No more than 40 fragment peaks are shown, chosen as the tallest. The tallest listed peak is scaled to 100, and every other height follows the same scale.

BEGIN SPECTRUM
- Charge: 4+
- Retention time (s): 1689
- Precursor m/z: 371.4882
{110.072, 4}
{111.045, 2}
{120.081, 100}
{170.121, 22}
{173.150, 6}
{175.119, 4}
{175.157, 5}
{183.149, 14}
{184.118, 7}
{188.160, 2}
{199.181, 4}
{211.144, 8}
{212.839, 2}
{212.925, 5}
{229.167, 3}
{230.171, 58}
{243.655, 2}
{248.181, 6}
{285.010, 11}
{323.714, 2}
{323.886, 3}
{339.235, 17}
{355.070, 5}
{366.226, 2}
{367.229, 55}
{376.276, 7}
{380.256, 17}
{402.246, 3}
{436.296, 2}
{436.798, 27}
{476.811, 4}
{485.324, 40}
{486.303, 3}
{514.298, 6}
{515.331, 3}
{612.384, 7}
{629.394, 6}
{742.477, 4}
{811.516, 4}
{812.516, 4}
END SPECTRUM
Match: (+229.16)-HFPLINRK(+229.16)
Confidence: very strong
Competing matches: none
Elemental formula: C64[13C]8H117N17[15N]2O14 | Stretches of unproven order: N6-R7
Fragment annotation:
* 120.081 = imm(F)
* 230.171 = tag ion
* 367.229 = b1
* 485.324 = y6(2+)
* 436.798 = y5(2+)
* 339.235 = a1
* 380.256 = y4(2+)
* 183.149 = int PL-28
* 211.144 = int PL
* 376.276 = y1
* 184.118 = b1(2+)
* 629.394 = y3-17
* 514.298 = b2
* 476.811 = y6-17(2+)
* 110.072 = imm(H)
* 742.477 = y4-17
* 486.303 = a2
* 323.886 = y6(3+)
* 323.714 = y3(2+)

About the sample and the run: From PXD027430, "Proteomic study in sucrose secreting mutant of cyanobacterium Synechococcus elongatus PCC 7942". The biological source of the sample is Synechococcus elongatus PCC 7942 = FACHB-805. Sample details: strain: PCC 7942. The proteins were cleaved with trypsin. Instrument used: Q Exactive HF.